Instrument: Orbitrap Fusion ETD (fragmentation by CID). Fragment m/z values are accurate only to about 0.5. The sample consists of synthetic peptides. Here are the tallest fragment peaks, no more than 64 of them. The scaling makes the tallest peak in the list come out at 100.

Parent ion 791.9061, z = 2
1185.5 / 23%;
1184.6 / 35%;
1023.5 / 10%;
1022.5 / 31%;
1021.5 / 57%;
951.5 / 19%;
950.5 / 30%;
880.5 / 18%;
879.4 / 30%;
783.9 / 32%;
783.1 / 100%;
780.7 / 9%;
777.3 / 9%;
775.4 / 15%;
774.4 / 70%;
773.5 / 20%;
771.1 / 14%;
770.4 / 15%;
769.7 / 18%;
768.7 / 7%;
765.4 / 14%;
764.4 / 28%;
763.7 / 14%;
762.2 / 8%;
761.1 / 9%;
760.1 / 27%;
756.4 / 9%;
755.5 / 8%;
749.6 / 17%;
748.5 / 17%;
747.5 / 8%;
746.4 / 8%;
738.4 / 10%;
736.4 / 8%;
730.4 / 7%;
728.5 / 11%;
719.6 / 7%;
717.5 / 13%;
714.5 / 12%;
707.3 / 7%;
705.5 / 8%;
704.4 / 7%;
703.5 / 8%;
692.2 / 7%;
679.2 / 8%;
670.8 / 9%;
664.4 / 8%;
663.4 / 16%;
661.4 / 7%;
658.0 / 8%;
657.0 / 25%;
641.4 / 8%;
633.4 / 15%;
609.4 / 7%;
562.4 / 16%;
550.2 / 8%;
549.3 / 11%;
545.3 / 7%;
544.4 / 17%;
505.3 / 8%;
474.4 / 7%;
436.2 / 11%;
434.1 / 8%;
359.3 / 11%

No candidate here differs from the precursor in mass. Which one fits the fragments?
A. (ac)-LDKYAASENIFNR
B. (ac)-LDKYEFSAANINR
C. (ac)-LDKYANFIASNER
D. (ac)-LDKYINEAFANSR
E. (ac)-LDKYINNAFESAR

A - (ac)-LDKYAASENIFNR. Matched b and y ion counts: 12 for A, 7 for B, 10 for C, 7 for D and 7 for E.

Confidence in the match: probable, 85%
Assigned peaks: y3 436.2, b4-H2O 544.4, y4 549.3, b4 562.4, b5 633.4, y11++ 657.0, y5 663.4, y5 isotope 664.4, b6 704.4, y12++ 714.5, b7-NH3 or y6-H2O 774.4, precursor-H2O++ 783.1, y7 879.4, y7 isotope 880.5, y8 950.5, y8 isotope 951.5, y9 1021.5, y9 isotope 1022.5, y10 1184.6, y10 isotope 1185.5